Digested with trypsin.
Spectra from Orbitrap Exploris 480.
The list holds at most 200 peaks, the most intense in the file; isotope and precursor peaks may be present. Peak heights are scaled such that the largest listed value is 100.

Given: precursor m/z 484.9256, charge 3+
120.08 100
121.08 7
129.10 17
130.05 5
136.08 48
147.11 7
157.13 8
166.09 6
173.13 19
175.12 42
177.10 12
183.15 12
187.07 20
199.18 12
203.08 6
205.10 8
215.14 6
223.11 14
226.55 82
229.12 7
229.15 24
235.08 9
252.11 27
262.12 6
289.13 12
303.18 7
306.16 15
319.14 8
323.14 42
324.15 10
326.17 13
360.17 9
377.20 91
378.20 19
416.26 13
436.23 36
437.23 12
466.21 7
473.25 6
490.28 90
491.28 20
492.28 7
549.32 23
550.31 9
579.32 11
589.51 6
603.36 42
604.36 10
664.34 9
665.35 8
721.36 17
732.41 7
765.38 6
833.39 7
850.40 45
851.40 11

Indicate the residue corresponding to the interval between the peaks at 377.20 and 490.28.
The separation is 113.08, consistent with leucine or isoleucine (L/I) at residue mass 113.08.

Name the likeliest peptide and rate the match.
NHALLN[Deamidated]GELLAMR
ID confidence: very high

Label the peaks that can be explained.
y1 at 175.12; y2 at 306.16; y3 at 377.20; y4 at 490.28; y5 at 603.36; y6 at 732.41; b2 at 252.11; b3 at 323.14; b4 at 436.23; b5 at 549.32; b6 at 664.34; b7 at 721.36; b8 at 850.40; y2-NH3 at 289.13; y3-NH3 at 360.17; y4-NH3 at 473.25; b2-NH3 at 235.08; internal GE at 187.07; internal AM at 203.08; b3 iso1 at 324.15; y3 iso1 at 378.20; b4 iso1 at 437.23; y4 iso1 at 491.28; y4 iso2 at 492.28; y5 iso1 at 604.36; b6 iso1 at 665.35; b8 iso1 at 851.40

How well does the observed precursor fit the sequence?
A theoretical m/z of 484.9258 puts the error at -0.4 ppm.

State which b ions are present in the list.
b2, b3, b4, b5, b6, b7 and b8.